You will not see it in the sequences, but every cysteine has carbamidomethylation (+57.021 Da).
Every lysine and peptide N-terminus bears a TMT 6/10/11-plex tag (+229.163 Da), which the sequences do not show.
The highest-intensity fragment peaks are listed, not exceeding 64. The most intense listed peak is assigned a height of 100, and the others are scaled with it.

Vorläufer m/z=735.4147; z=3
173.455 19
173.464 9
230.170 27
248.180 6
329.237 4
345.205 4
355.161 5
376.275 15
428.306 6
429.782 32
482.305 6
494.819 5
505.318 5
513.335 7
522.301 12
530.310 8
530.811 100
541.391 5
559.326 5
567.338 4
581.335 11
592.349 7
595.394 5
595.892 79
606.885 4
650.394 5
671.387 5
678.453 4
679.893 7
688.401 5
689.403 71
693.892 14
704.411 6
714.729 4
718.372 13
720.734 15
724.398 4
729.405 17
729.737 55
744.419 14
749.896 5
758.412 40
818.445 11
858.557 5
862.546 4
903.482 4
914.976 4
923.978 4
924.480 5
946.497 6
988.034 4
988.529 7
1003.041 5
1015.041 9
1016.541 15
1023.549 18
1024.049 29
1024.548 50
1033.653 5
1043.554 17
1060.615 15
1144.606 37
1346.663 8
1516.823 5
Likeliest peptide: RKDSDTPQEPSEK (confidence 0.90)
Modified residues: only the fixed ones; Calculated monoisotopic mass: 2203.2053 Da; Precursor error: +7.7 ppm; Intensity explained: 56%; Protein's organism: Homo sapiens; Measured neutral mass: 2203.222 Da; Stretches of unproven order: R1-D3, S4-D5
Peak labels: 230.170: cleaved tag, 345.205: y4²⁺, 355.161: PQE internal, 376.275: y1, 429.782: b3²⁺, 505.318: y2, 522.301: b5-NH3²⁺, 530.811: b5²⁺, 581.335: b6²⁺, 592.349: y3, 671.387: y4-H2O, 689.403: y4, 693.892: b8²⁺, 729.405: prec-H2O³⁺, 729.737: prec-NH3³⁺, 749.896: b9-NH3²⁺, 758.412: b9²⁺, 818.445: y5, 858.557: b3, 914.976: b12²⁺, 946.497: y6, 1043.554: y7, 1060.615: b5, 1144.606: y8, 1346.663: y10

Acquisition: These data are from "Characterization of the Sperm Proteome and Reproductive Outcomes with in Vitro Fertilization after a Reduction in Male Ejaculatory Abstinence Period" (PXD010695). Sample from Homo sapiens. Sample details: material: sperm from semen; clinical group: normal. Proteins were digested with trypsin. Run on Orbitrap Fusion, fragmented with HCD.